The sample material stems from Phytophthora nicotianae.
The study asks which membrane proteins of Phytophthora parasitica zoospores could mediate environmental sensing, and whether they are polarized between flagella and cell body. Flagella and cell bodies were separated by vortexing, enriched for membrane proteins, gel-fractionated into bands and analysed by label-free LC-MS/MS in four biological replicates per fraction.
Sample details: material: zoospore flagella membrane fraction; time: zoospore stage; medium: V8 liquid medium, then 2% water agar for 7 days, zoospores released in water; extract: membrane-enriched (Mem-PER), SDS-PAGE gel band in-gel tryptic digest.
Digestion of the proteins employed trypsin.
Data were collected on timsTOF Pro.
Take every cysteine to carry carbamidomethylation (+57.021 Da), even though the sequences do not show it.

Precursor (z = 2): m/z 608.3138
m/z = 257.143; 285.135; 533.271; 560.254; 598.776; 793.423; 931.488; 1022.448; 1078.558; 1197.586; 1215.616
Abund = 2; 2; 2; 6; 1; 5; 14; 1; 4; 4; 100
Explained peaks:
mz,ion
931.49,y9
1078.56,y10 +F
285.14,b2 +HF
257.14,a2
1215.62,precursor
Proposed sequence: HFGGAEEIVTR
Conf.: 60%
Next best: something else (prob. 40%)
Observed mass: 1214.613 Da